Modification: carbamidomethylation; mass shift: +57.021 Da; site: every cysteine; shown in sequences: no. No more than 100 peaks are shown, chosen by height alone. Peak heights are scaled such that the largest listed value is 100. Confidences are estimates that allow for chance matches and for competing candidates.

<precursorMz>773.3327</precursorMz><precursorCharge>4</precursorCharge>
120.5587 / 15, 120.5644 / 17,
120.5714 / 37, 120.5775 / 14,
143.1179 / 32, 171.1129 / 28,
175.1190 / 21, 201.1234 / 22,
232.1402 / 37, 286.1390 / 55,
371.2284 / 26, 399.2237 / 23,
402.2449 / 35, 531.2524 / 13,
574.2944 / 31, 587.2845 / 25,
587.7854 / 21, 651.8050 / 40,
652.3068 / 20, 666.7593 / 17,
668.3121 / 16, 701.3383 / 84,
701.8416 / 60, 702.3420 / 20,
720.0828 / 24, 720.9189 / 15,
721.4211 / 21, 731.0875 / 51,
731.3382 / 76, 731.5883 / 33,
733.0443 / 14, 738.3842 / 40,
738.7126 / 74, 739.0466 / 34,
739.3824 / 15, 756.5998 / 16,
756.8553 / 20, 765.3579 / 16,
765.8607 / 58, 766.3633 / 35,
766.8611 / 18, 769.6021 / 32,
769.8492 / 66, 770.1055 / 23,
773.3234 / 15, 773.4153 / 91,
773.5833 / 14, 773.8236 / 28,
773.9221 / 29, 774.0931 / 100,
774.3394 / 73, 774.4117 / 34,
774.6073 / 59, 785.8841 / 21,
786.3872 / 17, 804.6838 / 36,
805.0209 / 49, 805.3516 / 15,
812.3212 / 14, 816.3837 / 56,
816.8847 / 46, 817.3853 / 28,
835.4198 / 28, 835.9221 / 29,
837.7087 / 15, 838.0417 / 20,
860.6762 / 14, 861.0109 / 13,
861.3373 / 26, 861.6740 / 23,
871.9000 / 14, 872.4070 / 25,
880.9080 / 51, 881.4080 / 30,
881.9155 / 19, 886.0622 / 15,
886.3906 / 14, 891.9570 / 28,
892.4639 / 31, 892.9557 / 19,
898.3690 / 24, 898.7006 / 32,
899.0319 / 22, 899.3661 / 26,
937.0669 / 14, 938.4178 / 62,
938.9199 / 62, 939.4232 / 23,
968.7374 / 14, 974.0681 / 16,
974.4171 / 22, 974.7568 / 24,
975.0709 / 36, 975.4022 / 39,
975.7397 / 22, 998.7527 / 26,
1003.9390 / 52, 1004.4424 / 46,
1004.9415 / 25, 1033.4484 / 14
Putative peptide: VADILFNEQM(+15.99)DETEVEERNEQDVQR, carrying a calcium ion in place of two protons (+37.947 Da) at an undetermined site (90%)
Labelled peaks: 701.3383: y11++; 938.9199: y15++ M+1; 938.4178: y15++; 701.8416: y11++ M+1; 765.8607: y12++; 816.3837: y13++; 286.1390: b3+; 880.9080: y14++; 816.8847: y13++ M+1; 651.8050: y10++; 766.3633: y12++ M+1; 402.2449: y3+; 143.1179: a2+; 881.4080: y14++ M+1; 171.1129: b2+; 817.3853: y13++ M+2; 371.2284: a4+; 872.4070: y14-H2O++ M+1; 587.2845: y9++; 399.2237: b4+; 939.4232: y15++ M+2; 587.7854: y9++ M+1; 175.1190: y1+; 652.3068: y10++ M+1; 756.8553: y12-H2O++; 702.3420: y11++ M+2; 881.9155: y14++ M+2; 766.8611: y12++ M+2; 974.0681: y23+++; 871.9000: y14-H2O++

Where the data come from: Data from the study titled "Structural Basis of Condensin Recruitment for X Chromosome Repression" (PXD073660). Species of origin: Caenorhabditis elegans. Conditions of this sample: treatment: BS3 cross-linking; dose: 0.5 mM BS3; extract: in-gel trypsin digest of cross-linked bands. Protein digestion was performed with trypsin. The spectra were recorded on Orbitrap Ascend.